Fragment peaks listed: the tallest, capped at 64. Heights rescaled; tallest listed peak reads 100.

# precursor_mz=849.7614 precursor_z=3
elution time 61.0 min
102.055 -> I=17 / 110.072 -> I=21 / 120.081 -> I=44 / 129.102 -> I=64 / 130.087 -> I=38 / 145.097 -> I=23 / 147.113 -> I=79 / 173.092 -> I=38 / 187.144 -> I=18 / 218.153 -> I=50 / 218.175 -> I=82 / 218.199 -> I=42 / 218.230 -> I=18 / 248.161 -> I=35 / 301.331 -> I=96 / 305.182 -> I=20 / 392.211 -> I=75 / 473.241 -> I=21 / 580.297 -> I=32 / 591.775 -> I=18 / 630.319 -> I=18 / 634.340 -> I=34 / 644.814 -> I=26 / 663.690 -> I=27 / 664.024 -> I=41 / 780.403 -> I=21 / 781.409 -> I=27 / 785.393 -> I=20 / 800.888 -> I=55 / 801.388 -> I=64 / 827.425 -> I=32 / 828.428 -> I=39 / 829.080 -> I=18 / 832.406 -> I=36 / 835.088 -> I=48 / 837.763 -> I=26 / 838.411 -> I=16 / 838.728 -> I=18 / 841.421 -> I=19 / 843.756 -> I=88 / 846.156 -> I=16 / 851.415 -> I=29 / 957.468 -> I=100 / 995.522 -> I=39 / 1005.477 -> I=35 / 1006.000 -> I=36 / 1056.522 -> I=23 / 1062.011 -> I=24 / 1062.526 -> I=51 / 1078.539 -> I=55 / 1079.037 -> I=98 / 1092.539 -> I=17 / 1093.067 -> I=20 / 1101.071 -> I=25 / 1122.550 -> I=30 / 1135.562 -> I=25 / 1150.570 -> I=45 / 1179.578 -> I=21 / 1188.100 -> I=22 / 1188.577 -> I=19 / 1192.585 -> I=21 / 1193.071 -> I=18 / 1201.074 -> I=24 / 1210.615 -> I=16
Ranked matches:
- TASSPDSLRSRTPMITPDLESGTK: 90%
Modifications: none | Chemical formula: C105H179N31O40S | Precursor error: -0.9 ppm | Intensity explained: 44% | Backbone bonds with an ion: 8 of 23 | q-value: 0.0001 | Protein's organism: Mus musculus | Residues whose order the peaks leave open: T1-A2, P5-T12, P13-D18, L19-E20
Peak annotations:
  102.055 Imm-E
  129.102 y1-H2O
  130.087 y1-NH3
  145.097 a2
  147.113 y1
  173.092 b2
  248.161 y2
  305.182 y3
  392.211 y4
  630.319 b12^2
  634.340 y6
  644.814 y12^2
  843.756 prec-H2O^3
  957.468 b18^2
  1078.539 b20^2
  1079.037 b20^2 M+1
  1092.539 y20-NH3^2
  1101.071 y20^2
  1135.562 y21-H2O^2
  1150.570 b22^2
  1179.578 y22-NH3^2
  1188.100 y22^2
  1192.585 b23-NH3^2
  1201.074 b23^2

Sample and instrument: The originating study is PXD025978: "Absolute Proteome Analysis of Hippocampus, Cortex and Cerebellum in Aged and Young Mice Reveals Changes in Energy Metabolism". The sample was obtained from Mus musculus. Conditions of this sample: strain: C57BL/10J; extract: SDS lysate, MED FASP LysC and trypsin digest. Cleavage enzyme: trypsin. The peptide ions were fragmented by HCD; the mass spectrometer was Q Exactive HF.